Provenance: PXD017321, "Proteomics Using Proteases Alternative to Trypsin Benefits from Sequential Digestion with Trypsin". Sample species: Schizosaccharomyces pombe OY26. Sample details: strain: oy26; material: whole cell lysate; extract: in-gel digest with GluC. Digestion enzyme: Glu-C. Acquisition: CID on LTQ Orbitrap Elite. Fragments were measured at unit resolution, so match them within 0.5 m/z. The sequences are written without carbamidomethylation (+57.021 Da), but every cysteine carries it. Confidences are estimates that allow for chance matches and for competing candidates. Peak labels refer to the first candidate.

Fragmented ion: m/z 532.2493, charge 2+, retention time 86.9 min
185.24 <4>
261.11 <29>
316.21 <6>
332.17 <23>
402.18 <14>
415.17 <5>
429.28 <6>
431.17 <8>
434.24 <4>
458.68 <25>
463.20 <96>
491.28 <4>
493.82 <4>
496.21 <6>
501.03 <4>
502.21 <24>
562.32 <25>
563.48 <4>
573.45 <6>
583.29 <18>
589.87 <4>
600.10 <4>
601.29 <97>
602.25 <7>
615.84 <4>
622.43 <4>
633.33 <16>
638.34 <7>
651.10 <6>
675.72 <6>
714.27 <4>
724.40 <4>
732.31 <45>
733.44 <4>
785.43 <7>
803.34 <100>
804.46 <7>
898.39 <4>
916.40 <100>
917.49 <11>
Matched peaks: 261.11 (y2 +LE), 332.17 (y3 +A), 463.20 (y4 +M), 562.32 (y5 +V), 633.33 (y6 +A), 431.17 (b5), 502.21 (b6 +A), 601.29 (b7 +V), 732.31 (b8 +M), 803.34 (b9 +A), 916.40 (b10 +L), 583.29 (b7-H2O), 714.27 (b8-H2O), 785.43 (b9-H2O), 898.39 (b10-H2O), 563.48 (y5+i), 602.25 (b7+i), 733.44 (b8+i), 804.46 (b9+i), 917.49 (b10+i)
Rank 1: AAGACAVMALE (0.99)
Mass error: +0.2 ppm | Intensity explained: 83% | Bond coverage: 6 of 10 | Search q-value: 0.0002 | From protein: Probable pyridoxal 5'-phosphate synthase subunit PDX1 (snz1, O14027)